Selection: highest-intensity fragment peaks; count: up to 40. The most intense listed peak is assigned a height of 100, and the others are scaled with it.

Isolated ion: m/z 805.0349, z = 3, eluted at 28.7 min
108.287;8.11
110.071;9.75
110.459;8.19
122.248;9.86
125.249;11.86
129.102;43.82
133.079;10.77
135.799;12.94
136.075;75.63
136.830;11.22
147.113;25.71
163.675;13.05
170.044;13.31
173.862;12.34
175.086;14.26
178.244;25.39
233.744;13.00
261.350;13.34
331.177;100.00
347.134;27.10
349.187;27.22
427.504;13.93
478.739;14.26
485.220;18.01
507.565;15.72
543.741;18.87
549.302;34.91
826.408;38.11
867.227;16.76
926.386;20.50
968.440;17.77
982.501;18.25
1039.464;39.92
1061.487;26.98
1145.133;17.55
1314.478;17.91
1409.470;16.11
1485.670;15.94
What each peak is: immonium H = 110.071 | y1-18 = 129.102 | immonium Y = 136.075 | y1 = 147.113 | y2-18 = 331.177 | y2 = 349.187 | y4 = 549.302 | y6 = 826.408 | b8 = 968.440 | y8 = 982.501 | b9 = 1039.464
Sequence: LKEHESEDAYDNGVNYSIW[Oxidation]K (prob. 0.40)
Neutral mass: 2412.083 Da

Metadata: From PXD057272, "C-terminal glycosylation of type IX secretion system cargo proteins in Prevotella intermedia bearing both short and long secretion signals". This sample is of Prevotella intermedia ATCC 25611 = DSM 20706 origin. Sample conditions: strain: ATCC 25611; medium: brain-heart infusion and tryptic soy broth with hemin, vitamin K and cysteine; time: 24 h growth. Digestion of the proteins employed trypsin. These spectra were measured on Orbitrap Fusion Lumos.